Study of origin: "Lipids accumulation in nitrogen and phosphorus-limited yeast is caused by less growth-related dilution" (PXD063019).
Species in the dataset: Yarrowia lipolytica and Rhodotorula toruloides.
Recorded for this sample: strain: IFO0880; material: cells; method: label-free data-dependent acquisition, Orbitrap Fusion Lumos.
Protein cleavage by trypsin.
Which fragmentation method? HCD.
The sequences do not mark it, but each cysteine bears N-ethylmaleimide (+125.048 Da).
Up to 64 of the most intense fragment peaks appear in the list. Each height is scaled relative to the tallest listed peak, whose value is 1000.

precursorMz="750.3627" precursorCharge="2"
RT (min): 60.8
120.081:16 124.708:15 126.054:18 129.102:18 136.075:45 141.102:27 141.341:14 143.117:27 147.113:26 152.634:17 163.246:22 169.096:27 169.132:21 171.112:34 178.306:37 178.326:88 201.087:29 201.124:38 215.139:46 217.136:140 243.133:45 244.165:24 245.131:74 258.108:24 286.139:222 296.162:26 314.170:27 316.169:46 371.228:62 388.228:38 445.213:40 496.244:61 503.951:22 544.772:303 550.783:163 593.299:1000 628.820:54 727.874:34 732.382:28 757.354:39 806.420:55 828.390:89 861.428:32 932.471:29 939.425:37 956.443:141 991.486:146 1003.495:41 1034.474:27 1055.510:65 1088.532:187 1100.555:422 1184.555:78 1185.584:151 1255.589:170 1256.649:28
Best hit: MLAEVQANFDAYK (prob. 99%)
Modifications: none
Elemental formula: C67H102N16O21S
Monoisotopic mass: 1498.7126 Da
Bonds covered: 8 of 12
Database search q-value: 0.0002
Neutral mass: 1498.711 Da
Stretches of unproven order: M1-L2, N8-F9, D10-Y12
Matched peaks: 147.11 is y(1) +K | 496.24 is y(4) +DAY | 757.35 is y(6) +NF | 828.39 is y(7) +A | 956.44 is y(8) +Q | 1055.51 is y(9) +V | 1184.56 is y(10) +E | 1255.59 is y(11) +A | 245.13 is b(2) +ML | 316.17 is b(3) +A | 445.21 is b(4) +E | 129.10 is y(1)-H2O | 939.43 is y(8)-NH3 | 217.14 is a(2) | 120.08 is imm F | 136.08 is imm Y
Another precursor seems to contribute: ELAPPPDYLDAAAR [z=2] - 243.13 is b(2) | 314.17 is b(3) | 388.23 is y(4) | 991.49 is y(9) | 1088.53 is y(10) | 1185.58 is y(11)